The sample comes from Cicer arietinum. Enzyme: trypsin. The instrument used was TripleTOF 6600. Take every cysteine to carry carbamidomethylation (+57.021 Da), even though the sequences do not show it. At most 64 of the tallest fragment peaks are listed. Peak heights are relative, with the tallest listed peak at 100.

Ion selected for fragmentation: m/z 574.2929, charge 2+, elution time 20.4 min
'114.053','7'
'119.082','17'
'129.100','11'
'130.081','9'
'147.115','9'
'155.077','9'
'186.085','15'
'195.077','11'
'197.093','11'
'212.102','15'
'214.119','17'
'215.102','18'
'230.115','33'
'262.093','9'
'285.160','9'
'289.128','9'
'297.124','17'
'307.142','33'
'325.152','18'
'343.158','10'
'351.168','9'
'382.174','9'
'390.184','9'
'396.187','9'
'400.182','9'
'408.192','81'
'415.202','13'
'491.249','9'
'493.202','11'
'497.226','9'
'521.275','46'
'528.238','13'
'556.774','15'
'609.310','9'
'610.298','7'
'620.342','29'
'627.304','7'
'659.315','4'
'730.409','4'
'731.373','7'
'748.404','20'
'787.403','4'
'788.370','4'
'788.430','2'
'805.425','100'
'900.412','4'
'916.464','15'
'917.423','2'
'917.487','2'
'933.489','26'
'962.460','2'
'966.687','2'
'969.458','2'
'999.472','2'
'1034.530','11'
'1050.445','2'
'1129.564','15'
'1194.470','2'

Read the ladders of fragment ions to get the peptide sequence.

The neutral mass is 1146.571 Da for the 2+ precursor at m/z 574.2929.

We read the y series from the C-terminus, starting from water plus a proton (19.018):
y1 147.115: +128.097 = K
y2 307.142: +160.027 = C(+57.02)
y3 408.192: +101.050 = T
y4 521.275: +113.083 = L/I
y5 620.342: +99.067 = V
y6 748.404: +128.062 = Q
y7 805.425: +57.021 = G
y8 933.489: +128.064 = Q
y9 1034.530: +101.041 = T
The last y ion falls 113.05 short of MH+, which corresponds to A with the terminal +42.01

b ions: N-terminus first, starting mass one proton (1.007):
b1 114.053: +113.046 = A with the terminal +42.01
b2 215.102: +101.049 = T
b3 343.158: +128.056 = Q
b4 400.182: +57.024 = G
b5 528.238: +128.056 = Q
b6 627.304: +99.066 = V

Peptide matched to the spectrum: (ac)-ATQGQVITCK, computed mass 1146.570 Da. The masses do not tell L from I, so that choice is not read from the ladders.

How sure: confident
What each peak is: 147.115 (y1), 307.142 (y2), 408.192 (y3), 521.275 (y4), 620.342 (y5), 748.404 (y6), 805.425 (y7), 933.489 (y8), 1034.530 (y9), 114.053 (b1), 215.102 (b2), 343.158 (b3), 400.182 (b4), 528.238 (b5), 627.304 (b6), 390.184 (y3-H2O), 731.373 (y6-NH3), 787.403 (y7-H2O), 916.464 (y8-NH3), 197.093 (b2-H2O), 325.152 (b3-H2O), 382.174 (b4-H2O), 609.310 (b6-H2O), 186.085 (int(QG)), 212.102 (int(TQ-H2O)), 230.115 (int(TQ))